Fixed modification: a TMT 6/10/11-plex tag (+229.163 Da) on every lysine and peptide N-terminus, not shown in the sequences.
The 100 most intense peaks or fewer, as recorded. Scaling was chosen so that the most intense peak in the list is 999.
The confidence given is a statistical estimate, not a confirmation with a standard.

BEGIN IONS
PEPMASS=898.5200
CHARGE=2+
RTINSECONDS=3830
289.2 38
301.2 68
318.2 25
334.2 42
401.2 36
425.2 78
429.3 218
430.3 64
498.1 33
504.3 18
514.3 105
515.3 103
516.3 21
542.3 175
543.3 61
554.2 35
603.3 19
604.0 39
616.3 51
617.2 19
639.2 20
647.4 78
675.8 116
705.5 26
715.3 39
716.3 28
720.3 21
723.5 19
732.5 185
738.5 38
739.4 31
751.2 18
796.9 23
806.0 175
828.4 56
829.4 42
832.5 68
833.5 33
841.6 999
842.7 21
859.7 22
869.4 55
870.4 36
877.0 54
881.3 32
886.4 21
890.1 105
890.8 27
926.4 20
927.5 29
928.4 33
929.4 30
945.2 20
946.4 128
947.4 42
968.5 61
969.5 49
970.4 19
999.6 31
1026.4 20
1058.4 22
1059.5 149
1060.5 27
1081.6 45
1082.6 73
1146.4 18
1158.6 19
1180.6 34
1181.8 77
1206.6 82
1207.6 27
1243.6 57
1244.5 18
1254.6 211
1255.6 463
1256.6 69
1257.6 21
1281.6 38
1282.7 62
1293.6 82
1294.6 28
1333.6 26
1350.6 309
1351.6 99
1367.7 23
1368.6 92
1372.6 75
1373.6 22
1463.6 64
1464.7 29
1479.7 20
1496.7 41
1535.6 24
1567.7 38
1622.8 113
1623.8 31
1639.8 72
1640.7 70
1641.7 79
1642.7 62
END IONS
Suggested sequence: AQLPVMVIVTPQDR
Match probability: 0.99
Next best: none
Modifications: only the fixed ones | Formula: C77[13C]4H139N20[15N]O22S | Monoisotopic mass: 1795.0229 Da | Matched intensity: 38% | Cleavages seen: 9 of 13 | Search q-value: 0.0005 | Taxon: Homo sapiens
Fragment ions:
- 841.6: a6
- 429.3: b2
- 1254.6: y11
- 542.3: b3
- 675.8: y12-H2O++ or y12-NH3++
- 514.3: a3
- 301.2: b1
- 430.3: b2 isotope
- 968.5: b7
- 543.3: b3 isotope
- 828.4: y7
- 869.4: b6
- 616.3: y5
- 969.5: b7 isotope
- 1081.6: b8
- 715.3: y6
- 738.5: b5
- 1281.6: b10
- 870.4: b6 isotope
- 1180.6: b9
- 498.1: y4-NH3
- 927.5: y8
- 1367.7: y12
- 1058.4: y9
- 720.3: b5-H2O
- 617.2: y5 isotope

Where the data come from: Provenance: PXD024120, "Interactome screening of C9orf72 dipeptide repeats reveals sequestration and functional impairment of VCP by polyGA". organism=Homo sapiens. Digest: trypsin. Setup: Orbitrap Fusion Lumos, CID. Low-resolution MS/MS; allow 0.5 m/z on fragment masses.